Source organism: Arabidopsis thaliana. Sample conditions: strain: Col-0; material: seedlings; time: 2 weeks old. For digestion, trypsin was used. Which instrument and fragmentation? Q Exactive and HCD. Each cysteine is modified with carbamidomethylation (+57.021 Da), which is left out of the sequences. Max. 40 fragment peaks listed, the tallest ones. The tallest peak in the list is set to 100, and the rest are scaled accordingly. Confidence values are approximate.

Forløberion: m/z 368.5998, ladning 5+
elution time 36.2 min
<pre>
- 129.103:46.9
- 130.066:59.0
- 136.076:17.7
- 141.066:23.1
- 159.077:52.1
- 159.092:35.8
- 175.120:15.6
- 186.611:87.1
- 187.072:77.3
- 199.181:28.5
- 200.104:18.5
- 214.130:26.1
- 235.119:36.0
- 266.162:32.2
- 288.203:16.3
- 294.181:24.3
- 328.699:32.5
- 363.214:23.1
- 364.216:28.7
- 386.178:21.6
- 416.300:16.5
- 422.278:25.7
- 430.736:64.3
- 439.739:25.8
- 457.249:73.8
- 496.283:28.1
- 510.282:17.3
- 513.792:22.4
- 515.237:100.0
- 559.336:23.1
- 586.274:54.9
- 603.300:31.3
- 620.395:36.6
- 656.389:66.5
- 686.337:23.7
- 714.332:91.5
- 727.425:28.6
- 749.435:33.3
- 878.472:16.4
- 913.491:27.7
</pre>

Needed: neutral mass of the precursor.
Taking the proton mass 1.00728 off the m/z and then multiplying by 5 gives 1837.963 Da.

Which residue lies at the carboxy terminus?
Lysine, K.

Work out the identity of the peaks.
[(129.103, "y1-H2O"), (159.077, "int DA-CO"), (159.092, "imm. W"), (187.072, "int DA"), (200.104, "int AQ"), (214.130, "b2"), (235.119, "int PH"), (266.162, "int HK"), (294.181, "y2"), (328.699, "y5++"), (363.214, "int PHK"), (364.216, "y6++"), (422.278, "y3"), (457.249, "y8++"), (510.282, "int PHKF"), (513.792, "y9++"), (515.237, "b4"), (559.336, "y4"), (586.274, "b5"), (656.389, "y5"), (686.337, "a6"), (714.332, "b6"), (727.425, "y6"), (913.491, "y8")]

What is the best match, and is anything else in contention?
RGWDAQVLGEAPHKFK
Confidence: 99%

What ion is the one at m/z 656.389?
The ion at m/z 656.389 is y5, corresponding to the last 5 residues (PHKFK), charge 1+.

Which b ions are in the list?
b2, b4, b5 and b6.

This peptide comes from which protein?
2,3-bisphosphoglycerate-independent phosphoglycerate mutase 1 (PGM1, O04499), residues 222 to 237 (other genes whose proteins hold it: 2).

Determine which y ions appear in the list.
y2, y3, y4, y5, y6, y8 and y9.